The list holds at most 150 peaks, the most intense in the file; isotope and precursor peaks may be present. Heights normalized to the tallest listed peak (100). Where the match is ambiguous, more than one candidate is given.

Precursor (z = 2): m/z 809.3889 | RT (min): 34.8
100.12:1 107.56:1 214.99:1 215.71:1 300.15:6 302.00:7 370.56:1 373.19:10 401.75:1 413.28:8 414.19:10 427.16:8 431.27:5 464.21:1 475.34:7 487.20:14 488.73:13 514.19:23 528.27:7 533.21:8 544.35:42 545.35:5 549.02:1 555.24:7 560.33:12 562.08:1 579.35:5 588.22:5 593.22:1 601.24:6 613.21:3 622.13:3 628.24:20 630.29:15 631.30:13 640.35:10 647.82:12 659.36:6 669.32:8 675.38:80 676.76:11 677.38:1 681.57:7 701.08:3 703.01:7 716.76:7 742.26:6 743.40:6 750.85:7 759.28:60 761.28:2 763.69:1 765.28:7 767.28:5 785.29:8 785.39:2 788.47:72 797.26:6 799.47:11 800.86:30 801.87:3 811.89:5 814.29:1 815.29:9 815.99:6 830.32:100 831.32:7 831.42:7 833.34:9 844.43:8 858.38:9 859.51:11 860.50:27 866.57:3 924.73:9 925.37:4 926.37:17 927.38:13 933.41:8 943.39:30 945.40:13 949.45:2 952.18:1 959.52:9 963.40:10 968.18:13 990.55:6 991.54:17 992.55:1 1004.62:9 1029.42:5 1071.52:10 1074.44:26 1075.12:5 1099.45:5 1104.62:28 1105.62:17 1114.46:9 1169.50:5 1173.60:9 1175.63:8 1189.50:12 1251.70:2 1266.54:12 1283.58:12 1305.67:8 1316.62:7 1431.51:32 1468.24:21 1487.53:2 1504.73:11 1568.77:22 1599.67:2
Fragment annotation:
431.27	y4
544.35	y5
675.38	y6
788.47	y7
859.51	y8
990.55	y9
1104.62	y10
1305.67	y12
427.16	b4
514.19	b5
628.24	b6
759.28	b7
830.32	b8
943.39	b9
1074.44	b10
1173.60	y11-H2O
742.26	b7-NH3
926.37	b9-NH3
1169.50	b11-H2O
1283.58	b12-NH3
545.35	y5 13C
831.32	b8 13C
927.38	b9-NH3 13C
1105.62	y10 13C
Call: [-17.0265]-QNSNSNMAIMLIGNK
ID confidence: 0.99
Alternatives: none
Mods: cyclisation to pyroglutamate on the N-terminus; Chemical formula: C66H112N20O23S2; Monoisotopic mass: 1616.7651 Da; Mass error: -1.1 ppm; Matched intensity: 48%; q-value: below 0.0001; Source protein: GTP-binding protein YPTC4 (AM587_10014329, W2LHE8); Location: 106-120; Protein's organism: Phytophthora nicotianae; Measured neutral mass: 1616.763 Da; Order not fixed by the main ion series: Q1-S3, I12-K15

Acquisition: Taxon: Phytophthora nicotianae. Experimental condition: material: zoospore flagella membrane fraction; time: zoospore stage; medium: V8 liquid medium, then 2% water agar for 7 days, zoospores released in water; extract: membrane-enriched (Mem-PER), SDS-PAGE gel band in-gel tryptic digest. Proteolytic enzyme: trypsin. Spectra from timsTOF Pro.